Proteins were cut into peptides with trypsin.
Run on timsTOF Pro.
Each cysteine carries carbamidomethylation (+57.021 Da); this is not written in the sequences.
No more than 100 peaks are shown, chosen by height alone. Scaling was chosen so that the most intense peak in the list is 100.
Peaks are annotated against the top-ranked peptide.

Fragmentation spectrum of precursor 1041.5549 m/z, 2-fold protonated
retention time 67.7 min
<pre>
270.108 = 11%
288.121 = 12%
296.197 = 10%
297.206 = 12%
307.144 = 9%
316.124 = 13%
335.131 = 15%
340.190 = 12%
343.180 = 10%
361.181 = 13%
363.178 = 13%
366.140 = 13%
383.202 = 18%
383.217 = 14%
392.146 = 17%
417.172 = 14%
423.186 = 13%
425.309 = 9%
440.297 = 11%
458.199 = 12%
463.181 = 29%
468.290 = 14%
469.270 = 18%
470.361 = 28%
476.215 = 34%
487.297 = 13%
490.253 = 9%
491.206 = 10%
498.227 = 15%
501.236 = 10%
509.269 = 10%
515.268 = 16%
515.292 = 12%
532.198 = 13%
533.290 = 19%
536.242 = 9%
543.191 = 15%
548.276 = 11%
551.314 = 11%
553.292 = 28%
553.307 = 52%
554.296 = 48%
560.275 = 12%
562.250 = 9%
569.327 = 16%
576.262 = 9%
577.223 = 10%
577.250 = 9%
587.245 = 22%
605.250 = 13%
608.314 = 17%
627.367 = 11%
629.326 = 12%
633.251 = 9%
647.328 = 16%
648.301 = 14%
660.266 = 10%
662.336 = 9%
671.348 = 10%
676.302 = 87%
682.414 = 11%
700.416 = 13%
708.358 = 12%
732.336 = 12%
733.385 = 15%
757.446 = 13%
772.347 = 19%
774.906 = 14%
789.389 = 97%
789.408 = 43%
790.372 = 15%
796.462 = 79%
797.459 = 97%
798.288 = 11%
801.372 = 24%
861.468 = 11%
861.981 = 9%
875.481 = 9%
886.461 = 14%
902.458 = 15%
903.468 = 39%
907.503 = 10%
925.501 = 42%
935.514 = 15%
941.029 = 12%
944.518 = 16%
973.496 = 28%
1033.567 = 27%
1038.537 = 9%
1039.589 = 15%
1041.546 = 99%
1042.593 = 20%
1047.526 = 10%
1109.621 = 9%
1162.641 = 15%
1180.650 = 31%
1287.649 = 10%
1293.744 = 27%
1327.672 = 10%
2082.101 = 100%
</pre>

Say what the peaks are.
796.46 = y7, 925.50 = y8 +E, 1109.62 = y10 +AL, 1180.65 = y11 +A, 1293.74 = y12 +L, 861.47 = y16^2+, 361.18 = b3 +NVF, 476.22 = b4 +D, 605.25 = b5 +E, 676.30 = b6 +A, 789.39 = b7 +I, 902.46 = b8 +L, 973.50 = b9 +A, 907.50 = y8-H2O, 1162.64 = y11-H2O, 343.18 = b3-H2O, 458.20 = b4-H2O, 587.25 = b5-H2O, 772.35 = b7-NH3, 648.30 = a6, 2082.10 = precursor, 340.19 = int LEP, 392.15 = int FDE, 463.18 = int FDEA

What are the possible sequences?
NVFDEAILAALEPPETKPK (prob. 0.99)